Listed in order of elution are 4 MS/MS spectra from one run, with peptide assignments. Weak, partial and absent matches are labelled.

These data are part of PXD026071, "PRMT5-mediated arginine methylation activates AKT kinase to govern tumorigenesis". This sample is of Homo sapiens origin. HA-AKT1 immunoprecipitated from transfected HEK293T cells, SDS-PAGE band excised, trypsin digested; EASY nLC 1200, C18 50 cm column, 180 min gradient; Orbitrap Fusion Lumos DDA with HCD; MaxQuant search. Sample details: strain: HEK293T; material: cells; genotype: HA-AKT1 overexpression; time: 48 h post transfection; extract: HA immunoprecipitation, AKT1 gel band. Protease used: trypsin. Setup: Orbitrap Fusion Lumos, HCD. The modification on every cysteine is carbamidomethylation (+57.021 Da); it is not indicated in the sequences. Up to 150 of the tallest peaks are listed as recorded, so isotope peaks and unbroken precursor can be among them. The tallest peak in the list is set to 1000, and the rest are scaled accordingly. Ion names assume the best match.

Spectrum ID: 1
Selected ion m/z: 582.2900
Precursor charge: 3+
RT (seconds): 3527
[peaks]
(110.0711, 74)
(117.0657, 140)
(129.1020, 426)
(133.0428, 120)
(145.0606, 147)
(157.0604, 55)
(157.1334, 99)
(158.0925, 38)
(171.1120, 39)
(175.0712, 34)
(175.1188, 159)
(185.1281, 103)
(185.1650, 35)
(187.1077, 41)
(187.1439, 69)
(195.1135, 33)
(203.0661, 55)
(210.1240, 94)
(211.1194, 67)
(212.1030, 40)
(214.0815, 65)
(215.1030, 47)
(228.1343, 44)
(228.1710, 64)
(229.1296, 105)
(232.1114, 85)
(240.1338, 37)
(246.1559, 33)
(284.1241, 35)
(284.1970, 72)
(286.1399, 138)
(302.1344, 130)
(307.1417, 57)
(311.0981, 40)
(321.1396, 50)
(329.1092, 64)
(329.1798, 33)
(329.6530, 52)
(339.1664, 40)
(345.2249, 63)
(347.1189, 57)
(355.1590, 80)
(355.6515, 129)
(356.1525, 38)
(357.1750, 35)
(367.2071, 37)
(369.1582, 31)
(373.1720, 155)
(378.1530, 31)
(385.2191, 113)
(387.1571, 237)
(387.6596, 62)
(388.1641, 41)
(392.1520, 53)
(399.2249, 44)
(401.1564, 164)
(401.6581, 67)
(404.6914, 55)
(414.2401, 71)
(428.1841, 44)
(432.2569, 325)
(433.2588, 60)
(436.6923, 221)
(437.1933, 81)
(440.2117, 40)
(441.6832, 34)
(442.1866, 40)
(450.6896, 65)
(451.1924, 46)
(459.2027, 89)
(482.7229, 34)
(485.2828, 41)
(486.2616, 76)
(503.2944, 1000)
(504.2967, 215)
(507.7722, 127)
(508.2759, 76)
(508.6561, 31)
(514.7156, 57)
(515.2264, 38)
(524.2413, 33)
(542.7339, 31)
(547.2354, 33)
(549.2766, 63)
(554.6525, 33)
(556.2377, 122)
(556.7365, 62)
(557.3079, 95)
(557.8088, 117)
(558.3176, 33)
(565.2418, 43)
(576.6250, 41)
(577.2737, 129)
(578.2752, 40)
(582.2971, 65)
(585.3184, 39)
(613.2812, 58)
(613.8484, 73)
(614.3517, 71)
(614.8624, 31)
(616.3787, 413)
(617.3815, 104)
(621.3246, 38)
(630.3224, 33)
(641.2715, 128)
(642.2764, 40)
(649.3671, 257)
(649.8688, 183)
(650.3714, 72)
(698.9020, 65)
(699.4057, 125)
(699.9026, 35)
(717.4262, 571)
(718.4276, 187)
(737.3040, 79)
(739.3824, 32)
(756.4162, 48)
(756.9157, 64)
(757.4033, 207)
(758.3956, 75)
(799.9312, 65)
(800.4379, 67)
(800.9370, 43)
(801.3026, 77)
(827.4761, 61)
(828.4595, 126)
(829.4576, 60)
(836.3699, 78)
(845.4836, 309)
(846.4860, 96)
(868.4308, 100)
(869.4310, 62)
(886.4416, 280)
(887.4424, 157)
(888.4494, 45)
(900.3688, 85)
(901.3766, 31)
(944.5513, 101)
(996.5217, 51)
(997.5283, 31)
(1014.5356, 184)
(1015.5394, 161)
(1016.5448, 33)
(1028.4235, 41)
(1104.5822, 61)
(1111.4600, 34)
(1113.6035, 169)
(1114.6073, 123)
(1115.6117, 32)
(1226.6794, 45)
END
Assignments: y1 = 175.1188 | y2 = 246.1559 | y3 = 345.2249 | y4 = 432.2569 | y5 = 503.2944 | y6 = 616.3787 | y7 = 717.4262 | y8 = 845.4836 | y9 = 944.5513 | y10 = 1104.5822 | y11++ = 621.3246 | y14+++ = 549.2766 | b2 = 228.1343 | b3 = 357.1750 | b5 = 641.2715 | b5++ = 321.1396 | b6 = 801.3026 | b6++ = 401.1564 | b7 = 900.3688 | b7++ = 450.6896 | b8 = 1028.4235 | b8++ = 514.7156 | b9++ = 565.2418 | y1-NH3 = 158.0925 | y2-NH3 = 229.1296 | y5-H2O = 485.2828 | y8-H2O = 827.4761 | y8-NH3 = 828.4595 | b2-H2O = 210.1240 | b3-H2O = 339.1664 | b4-CH4SO = 440.2117 | b5-CH4SO = 577.2737 | b6-CH4SO = 737.3040 | b6-H2O++ = 392.1520 | b7-CH4SO = 836.3699 | b7-H2O++ = 441.6832 | b9-H2O = 1111.4600 | b9-H2O++ = 556.2377 | a3 = 329.1798 | IA-CO internal = 157.1334 | VA internal = 171.1120 | IA internal = 185.1281 | SV internal = 187.1077 | CVQ internal = 388.1641 | imm(H) = 110.0711 | imm(C(cam)) = 133.0428 | b6++ M+1 = 401.6581 | y4 M+1 = 433.2588 | b7++ M+1 = 451.1924 | y5 M+1 = 504.2967 | b9-H2O++ M+1 = 556.7365 | b5-CH4SO M+1 = 578.2752 | y6 M+1 = 617.3815 | b5 M+1 = 642.2764 | y7 M+1 = 718.4276 | y8-NH3 M+1 = 829.4576 | y8 M+1 = 846.4860 | b7 M+1 = 901.3766
Candidates, best first:
1. (fo)-AKEM(ox)HCVQTIASVAR	75%
2. AK(fo)EM(ox)HCVQTIASVAR	10%
3. another sequence or form	15%
The fragments leave the site open.

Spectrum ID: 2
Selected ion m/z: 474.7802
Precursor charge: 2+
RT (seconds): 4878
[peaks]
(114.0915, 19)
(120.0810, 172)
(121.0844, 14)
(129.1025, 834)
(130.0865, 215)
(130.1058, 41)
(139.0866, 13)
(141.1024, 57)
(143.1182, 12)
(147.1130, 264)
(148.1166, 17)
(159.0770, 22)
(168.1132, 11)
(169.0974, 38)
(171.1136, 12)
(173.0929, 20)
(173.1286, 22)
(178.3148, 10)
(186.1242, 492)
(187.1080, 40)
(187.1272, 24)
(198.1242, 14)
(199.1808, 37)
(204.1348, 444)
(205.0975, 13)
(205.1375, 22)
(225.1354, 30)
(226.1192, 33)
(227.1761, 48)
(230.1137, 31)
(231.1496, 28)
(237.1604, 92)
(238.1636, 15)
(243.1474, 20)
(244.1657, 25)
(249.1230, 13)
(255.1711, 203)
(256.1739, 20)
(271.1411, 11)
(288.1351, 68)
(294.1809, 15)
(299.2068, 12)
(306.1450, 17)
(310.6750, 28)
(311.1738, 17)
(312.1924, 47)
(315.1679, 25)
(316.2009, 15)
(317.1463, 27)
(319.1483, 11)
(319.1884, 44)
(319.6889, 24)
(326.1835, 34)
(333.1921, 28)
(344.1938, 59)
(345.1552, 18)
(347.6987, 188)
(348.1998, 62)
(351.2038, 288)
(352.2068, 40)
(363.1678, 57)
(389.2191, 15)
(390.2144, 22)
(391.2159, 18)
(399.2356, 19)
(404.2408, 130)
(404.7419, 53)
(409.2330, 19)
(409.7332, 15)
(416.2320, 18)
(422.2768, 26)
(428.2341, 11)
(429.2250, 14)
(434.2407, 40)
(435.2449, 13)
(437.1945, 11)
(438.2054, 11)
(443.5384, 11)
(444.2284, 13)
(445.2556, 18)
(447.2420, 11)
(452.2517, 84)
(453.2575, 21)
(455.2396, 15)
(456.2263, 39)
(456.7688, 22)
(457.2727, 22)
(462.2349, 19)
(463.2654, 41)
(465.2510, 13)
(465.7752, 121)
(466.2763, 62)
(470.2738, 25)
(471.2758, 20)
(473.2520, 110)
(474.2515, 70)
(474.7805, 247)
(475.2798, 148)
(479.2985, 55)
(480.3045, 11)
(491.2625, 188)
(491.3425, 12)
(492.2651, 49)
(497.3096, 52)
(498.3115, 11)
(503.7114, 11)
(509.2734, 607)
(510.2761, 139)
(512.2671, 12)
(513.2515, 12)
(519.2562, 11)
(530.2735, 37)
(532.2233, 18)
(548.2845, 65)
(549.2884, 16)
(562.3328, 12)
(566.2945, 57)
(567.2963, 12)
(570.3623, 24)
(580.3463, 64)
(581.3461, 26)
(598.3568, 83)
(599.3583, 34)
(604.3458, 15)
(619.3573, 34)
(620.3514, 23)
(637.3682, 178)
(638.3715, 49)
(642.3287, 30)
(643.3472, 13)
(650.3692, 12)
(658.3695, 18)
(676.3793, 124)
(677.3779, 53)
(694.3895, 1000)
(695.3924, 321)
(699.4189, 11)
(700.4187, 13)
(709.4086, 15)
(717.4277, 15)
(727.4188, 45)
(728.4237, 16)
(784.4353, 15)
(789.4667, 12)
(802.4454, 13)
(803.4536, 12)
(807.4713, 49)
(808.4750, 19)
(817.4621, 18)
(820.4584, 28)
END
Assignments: y1 = 147.1130 | y2 = 204.1348 | y3 = 351.2038 | y4 = 452.2517 | y5 = 509.2734 | y6 = 637.3682 | y6++ = 319.1884 | y7 = 694.3895 | y7++ = 347.6987 | y8 = 807.4713 | y8++ = 404.2408 | b2 = 255.1711 | b3 = 312.1924 | b5 = 497.3096 | b6 = 598.3568 | b8 = 802.4454 | y1-H2O = 129.1025 | y1-NH3 = 130.0865 | y2-H2O = 186.1242 | y2-NH3 = 187.1080 | y3-H2O = 333.1921 | y4-H2O = 434.2407 | y5-H2O = 491.2625 | y6-H2O = 619.3573 | y6-NH3++ = 310.6750 | y7-H2O = 676.3793 | y8-H2O = 789.4667 | b2-H2O = 237.1604 | b3-H2O = 294.1809 | b4-H2O = 422.2768 | b5-H2O = 479.2985 | b6-H2O = 580.3463 | b7-H2O = 727.4188 | b8-H2O = 784.4353 | a1 = 114.0915 | a2 = 227.1761 | a6 = 570.3623 | p-H2O++ = 465.7752 | p++ = 474.7805 | LG-CO internal = 143.1182 | GT internal = 159.0770 | LG internal = 171.1136 | FG internal = 205.0975 | GKG internal = 243.1474 | TF internal = 249.1230 | GTF-H2O internal = 288.1351 | LGK internal = 299.2068 | GTF internal = 306.1450 | GKGT internal = 344.1938 | GTFG internal = 363.1678 | imm(F) = 120.0810 | imm(F) M+1 = 121.0844 | y1-H2O M+1 = 130.1058 | y1 M+1 = 148.1166 | y2-H2O M+1 = 187.1272 | y2 M+1 = 205.1375 | b2-H2O M+1 = 238.1636 | b2 M+1 = 256.1739 | y6-NH3++ M+1 = 311.1738 | y6++ M+1 = 319.6889 | y7++ M+1 = 348.1998 | y3 M+1 = 352.2068 | y8++ M+1 = 404.7419 | y4-H2O M+1 = 435.2449 | y4 M+1 = 453.2575 | p-H2O++ M+1 = 466.2763 | p++ M+1 = 475.2798 | b5-H2O M+1 = 480.3045 | y5-H2O M+1 = 492.2651 | b5 M+1 = 498.3115 | y5 M+1 = 510.2761 | b6-H2O M+1 = 581.3461 | b6 M+1 = 599.3583 | y6 M+1 = 638.3715 | y7-H2O M+1 = 677.3779 | y7 M+1 = 695.3924 | b7-H2O M+1 = 728.4237 | b8 M+1 = 803.4536 | y8 M+1 = 808.4750
Candidates, best first:
1. (fo)-LLGKGTFGK	90%
Formula: C44H73N11O12 | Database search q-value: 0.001

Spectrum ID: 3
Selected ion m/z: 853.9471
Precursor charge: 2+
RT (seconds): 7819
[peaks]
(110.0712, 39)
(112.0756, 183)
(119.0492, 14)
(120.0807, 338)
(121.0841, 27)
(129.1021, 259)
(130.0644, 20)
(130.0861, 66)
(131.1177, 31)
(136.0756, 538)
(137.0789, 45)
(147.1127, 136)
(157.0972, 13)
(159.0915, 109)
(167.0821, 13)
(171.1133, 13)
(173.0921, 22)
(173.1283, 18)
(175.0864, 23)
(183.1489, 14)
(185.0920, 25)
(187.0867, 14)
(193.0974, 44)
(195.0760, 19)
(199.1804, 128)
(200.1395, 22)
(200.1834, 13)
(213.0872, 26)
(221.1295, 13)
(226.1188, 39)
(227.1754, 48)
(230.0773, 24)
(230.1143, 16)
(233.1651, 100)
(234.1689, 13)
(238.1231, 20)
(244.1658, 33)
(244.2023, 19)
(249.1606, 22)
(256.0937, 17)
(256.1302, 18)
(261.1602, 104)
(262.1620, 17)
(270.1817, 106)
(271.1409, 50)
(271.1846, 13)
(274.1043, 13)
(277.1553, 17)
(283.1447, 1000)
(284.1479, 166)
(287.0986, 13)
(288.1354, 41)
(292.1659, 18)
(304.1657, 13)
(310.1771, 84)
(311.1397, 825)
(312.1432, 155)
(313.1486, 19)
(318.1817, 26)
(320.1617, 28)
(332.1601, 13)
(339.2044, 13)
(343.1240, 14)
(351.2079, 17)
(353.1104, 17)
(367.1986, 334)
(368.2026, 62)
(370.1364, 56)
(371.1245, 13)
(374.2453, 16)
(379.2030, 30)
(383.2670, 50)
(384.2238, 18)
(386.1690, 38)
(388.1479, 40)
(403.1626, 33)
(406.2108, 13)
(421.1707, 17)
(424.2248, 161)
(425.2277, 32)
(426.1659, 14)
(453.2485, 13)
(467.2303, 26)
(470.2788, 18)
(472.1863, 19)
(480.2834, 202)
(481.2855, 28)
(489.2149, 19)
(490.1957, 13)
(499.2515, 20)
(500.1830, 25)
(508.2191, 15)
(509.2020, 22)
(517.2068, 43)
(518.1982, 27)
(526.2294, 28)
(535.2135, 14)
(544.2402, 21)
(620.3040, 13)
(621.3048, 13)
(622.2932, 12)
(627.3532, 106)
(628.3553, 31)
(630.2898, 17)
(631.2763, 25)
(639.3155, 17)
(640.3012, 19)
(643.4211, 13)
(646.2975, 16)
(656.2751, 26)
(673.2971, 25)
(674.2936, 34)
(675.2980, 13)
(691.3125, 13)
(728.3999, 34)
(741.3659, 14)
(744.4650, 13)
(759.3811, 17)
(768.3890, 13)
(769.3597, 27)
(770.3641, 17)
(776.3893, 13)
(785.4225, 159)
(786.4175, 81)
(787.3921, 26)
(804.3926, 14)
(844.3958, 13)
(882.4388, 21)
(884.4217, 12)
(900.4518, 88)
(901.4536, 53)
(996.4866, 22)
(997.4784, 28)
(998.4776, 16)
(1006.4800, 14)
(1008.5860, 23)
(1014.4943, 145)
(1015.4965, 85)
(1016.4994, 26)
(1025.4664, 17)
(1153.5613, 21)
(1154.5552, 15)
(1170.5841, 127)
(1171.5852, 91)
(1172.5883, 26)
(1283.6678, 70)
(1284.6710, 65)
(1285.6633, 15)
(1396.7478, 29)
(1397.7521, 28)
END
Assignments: y1 = 147.1127 | y2 = 310.1771 | y3 = 367.1986 | y4 = 480.2834 | y5 = 627.3532 | y6 = 728.3999 | y7 = 785.4225 | y8 = 900.4518 | y9 = 1014.4943 | y10 = 1170.5841 | y11 = 1283.6678 | y12 = 1396.7478 | b2 = 311.1397 | b3 = 424.2248 | y1-H2O = 129.1021 | y1-NH3 = 130.0861 | y2-H2O = 292.1659 | y7-NH3 = 768.3890 | y8-H2O = 882.4388 | y9-H2O = 996.4866 | y10-NH3 = 1153.5613 | b3-H2O = 406.2108 | a2 = 283.1447 | IG internal = 171.1133 | LL-CO internal = 199.1804 | LL internal = 227.1754 | ND internal = 230.0773 | FL-CO internal = 233.1651 | DGT-H2O internal = 256.0937 | FL internal = 261.1602 | LK(fo) internal = 270.1817 | K(fo)N internal = 271.1409 | DGT internal = 274.1043 | NDG internal = 287.0986 | FIG internal = 318.1817 | FLL internal = 374.2453 | LLK(fo) internal = 383.2670 | LK(fo)N internal = 384.2238 | K(fo)ND internal = 386.1690 | NDGT internal = 388.1479 | DGTF internal = 421.1707 | LK(fo)ND internal = 499.2515 | imm(F) = 120.0807 | imm(Y) = 136.0756 | imm(F) M+1 = 121.0841 | imm(Y) M+1 = 137.0789 | LL-CO internal M+1 = 200.1834 | FL-CO internal M+1 = 234.1689 | FL internal M+1 = 262.1620 | LK(fo) internal M+1 = 271.1846 | a2 M+1 = 284.1479 | b2 M+1 = 312.1432 | b2 M+2 = 313.1486 | y3 M+1 = 368.2026 | b3 M+1 = 425.2277 | y4 M+1 = 481.2855 | y5 M+1 = 628.3553 | y8 M+1 = 901.4536 | y9 M+1 = 1015.4965 | y9 M+2 = 1016.4994 | y10-NH3 M+1 = 1154.5552 | y10 M+1 = 1171.5852 | y10 M+2 = 1172.5883 | y11 M+1 = 1284.6710 | y11 M+2 = 1285.6633 | y12 M+1 = 1397.7521
Candidates, best first:
1. YFLLK(fo)NDGTFIGYK	90%
Formula: C83H119N17O22 | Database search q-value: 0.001

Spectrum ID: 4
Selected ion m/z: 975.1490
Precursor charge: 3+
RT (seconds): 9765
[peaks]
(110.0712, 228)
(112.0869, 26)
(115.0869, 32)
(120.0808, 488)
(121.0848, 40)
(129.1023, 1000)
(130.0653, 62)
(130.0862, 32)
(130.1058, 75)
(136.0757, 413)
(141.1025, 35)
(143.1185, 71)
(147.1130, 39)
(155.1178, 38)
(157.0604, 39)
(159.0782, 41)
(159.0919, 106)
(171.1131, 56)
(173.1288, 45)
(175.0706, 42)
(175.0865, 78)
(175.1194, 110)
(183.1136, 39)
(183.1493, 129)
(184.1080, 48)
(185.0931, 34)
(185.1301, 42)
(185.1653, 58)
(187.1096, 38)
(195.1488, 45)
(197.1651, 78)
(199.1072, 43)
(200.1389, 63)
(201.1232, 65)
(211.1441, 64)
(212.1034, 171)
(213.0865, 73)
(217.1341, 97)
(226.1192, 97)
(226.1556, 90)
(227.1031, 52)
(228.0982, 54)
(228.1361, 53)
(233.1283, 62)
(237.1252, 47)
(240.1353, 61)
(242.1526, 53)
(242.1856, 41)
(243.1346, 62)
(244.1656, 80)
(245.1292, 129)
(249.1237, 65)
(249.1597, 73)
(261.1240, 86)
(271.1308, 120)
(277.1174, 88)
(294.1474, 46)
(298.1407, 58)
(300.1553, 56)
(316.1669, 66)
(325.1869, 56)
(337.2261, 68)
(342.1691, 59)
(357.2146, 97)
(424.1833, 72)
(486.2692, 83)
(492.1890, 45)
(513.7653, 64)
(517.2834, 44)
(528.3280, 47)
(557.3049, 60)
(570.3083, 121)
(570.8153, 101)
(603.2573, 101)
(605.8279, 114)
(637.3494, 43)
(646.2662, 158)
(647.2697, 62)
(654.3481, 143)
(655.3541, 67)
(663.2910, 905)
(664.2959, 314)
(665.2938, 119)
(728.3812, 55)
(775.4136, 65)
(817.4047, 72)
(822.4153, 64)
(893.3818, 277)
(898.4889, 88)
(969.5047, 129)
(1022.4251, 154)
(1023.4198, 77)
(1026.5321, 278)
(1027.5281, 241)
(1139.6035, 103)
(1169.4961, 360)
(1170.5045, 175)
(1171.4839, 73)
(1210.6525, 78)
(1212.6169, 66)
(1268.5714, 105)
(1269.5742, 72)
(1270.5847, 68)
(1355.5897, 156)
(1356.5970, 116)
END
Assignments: y1 = 175.1194 | y7 = 663.2910 | y9 = 893.3818 | y10 = 1022.4251 | y11 = 1169.4961 | y12 = 1268.5714 | y13 = 1355.5897 | b2 = 242.1856 | b3 = 357.2146 | b6 = 654.3481 | b9 = 969.5047 | b10 = 1026.5321 | b10++ = 513.7653 | b11 = 1139.6035 | b11++ = 570.3083 | b12 = 1210.6525 | b12++ = 605.8279 | b15++ = 728.3812 | y7-NH3 = 646.2662 | P(ox)GG internal = 228.0982 | AGL internal = 242.1526 | PAE internal = 298.1407 | PFA internal = 316.1669 | PFAGL internal = 486.2692 | imm(R-NH3) = 112.0869 | imm(F) = 120.0808 | imm(F) M+1 = 121.0848 | b11++ M+1 = 570.8153 | y7-NH3 M+1 = 647.2697 | b6 M+1 = 655.3541 | y7 M+1 = 664.2959 | y7 M+2 = 665.2938 | y10 M+1 = 1023.4198 | b10 M+1 = 1027.5281 | y11 M+1 = 1170.5045 | y12 M+1 = 1269.5742 | y12 M+2 = 1270.5847 | y13 M+1 = 1356.5970
Candidates, best first:
1. KLDPAEPFAGLASSALSVFETEP(ox)GGGGM(ox)R	60%
2. another sequence or form	40%